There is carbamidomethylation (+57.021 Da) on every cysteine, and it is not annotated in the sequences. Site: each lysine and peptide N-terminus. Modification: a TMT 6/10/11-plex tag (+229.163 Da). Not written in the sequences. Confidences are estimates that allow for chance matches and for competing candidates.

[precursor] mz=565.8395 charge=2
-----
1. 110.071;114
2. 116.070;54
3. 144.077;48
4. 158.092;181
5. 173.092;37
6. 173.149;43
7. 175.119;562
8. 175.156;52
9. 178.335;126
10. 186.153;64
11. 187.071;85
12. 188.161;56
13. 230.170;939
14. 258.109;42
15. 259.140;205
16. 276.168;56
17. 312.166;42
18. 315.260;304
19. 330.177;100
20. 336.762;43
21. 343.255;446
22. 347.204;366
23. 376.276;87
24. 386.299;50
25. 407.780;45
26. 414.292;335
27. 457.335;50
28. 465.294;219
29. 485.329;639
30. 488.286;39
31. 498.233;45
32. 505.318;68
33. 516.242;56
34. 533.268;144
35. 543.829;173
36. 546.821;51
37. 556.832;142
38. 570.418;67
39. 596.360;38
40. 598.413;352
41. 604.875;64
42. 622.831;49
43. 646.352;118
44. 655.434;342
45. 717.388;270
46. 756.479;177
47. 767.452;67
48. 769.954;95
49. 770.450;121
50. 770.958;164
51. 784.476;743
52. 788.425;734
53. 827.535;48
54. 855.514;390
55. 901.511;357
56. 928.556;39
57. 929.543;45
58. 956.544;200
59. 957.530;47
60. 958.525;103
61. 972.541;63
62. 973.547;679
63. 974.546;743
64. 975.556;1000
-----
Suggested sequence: LAAIGEATR (prob. 0.99)
Chemical formula: C46[13C]4H88N13[15N]O15 | Bond coverage: 8 of 8 | Observed mass: 1129.664 Da | Residues the ladder does not order: none
Fragment assignments:
  175.12 y(1)
  276.17 y(2)
  347.20 y(3)
  533.27 y(5)
  646.35 y(6)
  717.39 y(7)
  788.43 y(8)
  343.26 b(1)
  414.29 b(2)
  485.33 b(3)
  598.41 b(4)
  655.43 b(5)
  784.48 b(6)
  855.51 b(7)
  158.09 y(1)-NH3
  259.14 y(2)-NH3
  330.18 y(3)-NH3
  516.24 y(5)-NH3
  315.26 a(1)
  386.30 a(2)
  457.34 a(3)
  570.42 a(4)
  756.48 a(6)
  556.83 prec-H2O^2
  173.09 int AT
  187.07 int GE
  258.11 int GEA
  230.17 whole tag

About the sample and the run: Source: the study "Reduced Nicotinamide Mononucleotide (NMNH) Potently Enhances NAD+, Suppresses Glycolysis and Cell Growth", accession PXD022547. In terms of species, the sample is from Homo sapiens. The sample: material: cultured cells. Digestion enzyme: trypsin. Spectra from Orbitrap Fusion Lumos, fragmentation method HCD.